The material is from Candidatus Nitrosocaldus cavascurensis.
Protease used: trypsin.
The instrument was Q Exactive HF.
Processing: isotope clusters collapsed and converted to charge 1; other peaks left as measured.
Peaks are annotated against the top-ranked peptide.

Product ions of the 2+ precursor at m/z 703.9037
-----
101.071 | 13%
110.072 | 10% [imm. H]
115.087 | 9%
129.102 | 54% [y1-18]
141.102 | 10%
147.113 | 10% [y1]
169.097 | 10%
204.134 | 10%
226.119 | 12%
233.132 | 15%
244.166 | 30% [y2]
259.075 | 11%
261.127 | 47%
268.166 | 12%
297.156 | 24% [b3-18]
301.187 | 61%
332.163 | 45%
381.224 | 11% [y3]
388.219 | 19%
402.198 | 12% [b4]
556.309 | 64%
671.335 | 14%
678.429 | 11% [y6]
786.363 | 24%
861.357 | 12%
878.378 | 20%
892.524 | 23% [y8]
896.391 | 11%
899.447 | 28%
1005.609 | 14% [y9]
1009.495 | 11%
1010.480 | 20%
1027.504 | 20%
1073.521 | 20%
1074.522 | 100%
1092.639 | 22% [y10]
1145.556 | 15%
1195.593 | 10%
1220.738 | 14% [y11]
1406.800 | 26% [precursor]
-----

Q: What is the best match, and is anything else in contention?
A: ADKSIDVAILHPK
Confidence: 0.99

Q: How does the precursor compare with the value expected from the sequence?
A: Using the theoretical m/z of 703.9037, one obtains an error of 0.0 ppm.

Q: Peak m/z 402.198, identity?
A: m/z 402.198 corresponds to b4, i.e. the first 4 residues (ADKS), charge 1+.